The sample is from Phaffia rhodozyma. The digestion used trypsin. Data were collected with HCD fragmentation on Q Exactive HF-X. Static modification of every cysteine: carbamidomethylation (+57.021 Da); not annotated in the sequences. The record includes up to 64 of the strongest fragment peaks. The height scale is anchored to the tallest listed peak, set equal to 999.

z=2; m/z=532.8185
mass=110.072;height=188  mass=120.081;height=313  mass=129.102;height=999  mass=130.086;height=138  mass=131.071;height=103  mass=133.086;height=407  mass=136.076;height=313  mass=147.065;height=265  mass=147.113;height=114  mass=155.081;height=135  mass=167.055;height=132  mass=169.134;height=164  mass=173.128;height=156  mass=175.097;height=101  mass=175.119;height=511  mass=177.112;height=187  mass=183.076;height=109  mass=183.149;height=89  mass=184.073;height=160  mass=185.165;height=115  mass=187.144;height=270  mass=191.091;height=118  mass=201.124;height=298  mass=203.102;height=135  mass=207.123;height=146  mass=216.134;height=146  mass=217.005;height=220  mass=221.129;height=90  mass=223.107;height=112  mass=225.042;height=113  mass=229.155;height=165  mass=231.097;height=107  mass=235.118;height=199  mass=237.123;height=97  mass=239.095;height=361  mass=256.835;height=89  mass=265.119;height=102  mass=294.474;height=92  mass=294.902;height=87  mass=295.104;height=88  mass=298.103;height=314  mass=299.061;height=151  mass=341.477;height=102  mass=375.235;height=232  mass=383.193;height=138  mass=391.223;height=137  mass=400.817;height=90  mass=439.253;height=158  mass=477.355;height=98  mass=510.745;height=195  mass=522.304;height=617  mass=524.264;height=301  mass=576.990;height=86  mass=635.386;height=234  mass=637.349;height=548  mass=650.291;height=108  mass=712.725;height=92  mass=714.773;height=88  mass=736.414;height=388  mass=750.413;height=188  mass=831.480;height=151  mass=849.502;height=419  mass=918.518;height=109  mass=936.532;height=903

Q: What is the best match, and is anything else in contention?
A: KSLVLFAMR (confidence 99%)

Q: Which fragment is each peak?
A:
120.081 → imm(F)
175.119 → y(1)
216.134 → b(2)
524.264 → y(4)
637.349 → y(5)
736.414 → y(6)
849.502 → y(7)
918.518 → y(8)-H2O
936.532 → y(8)

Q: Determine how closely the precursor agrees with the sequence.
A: The calculated m/z equals 532.8179; accordingly, the error equals +1.1 ppm.